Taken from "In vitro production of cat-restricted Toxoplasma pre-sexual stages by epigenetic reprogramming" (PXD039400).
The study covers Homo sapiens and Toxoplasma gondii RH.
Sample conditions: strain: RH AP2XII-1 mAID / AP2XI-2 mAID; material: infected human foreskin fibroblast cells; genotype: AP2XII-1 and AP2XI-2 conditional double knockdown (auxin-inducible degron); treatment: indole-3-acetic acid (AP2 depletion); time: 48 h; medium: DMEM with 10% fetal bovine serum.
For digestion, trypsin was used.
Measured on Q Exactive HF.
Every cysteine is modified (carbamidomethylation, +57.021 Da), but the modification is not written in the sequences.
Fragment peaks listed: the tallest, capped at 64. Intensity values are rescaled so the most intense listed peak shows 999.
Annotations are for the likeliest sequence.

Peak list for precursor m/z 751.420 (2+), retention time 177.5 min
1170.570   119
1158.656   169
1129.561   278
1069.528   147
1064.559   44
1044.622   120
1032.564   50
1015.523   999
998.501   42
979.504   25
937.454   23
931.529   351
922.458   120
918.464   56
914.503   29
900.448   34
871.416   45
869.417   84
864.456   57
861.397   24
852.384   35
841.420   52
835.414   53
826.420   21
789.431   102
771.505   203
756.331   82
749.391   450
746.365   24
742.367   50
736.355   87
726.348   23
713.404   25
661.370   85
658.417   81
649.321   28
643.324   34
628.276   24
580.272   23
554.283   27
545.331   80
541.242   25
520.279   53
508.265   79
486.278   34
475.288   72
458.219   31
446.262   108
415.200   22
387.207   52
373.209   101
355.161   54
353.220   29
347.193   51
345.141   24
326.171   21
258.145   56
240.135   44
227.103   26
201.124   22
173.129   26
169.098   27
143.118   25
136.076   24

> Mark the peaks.
ion	m/z
y3 +AEK	347.193
y4 +V	446.262
y5 +V	545.331
y6 +L	658.417
y7 +L	771.505
y8 +C	931.529
y9 +L	1044.622
y10 +N	1158.656
b4	458.219
y2-H2O	258.145
y8-NH3	914.503
b3-H2O	326.171
b5-NH3	554.283
b7-H2O	826.420
internal TEN	345.141
internal LCL	387.207
internal CLLV	486.278

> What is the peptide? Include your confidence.
LTENLCLLVVAEK
Certainty: 99%

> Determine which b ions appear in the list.
b4.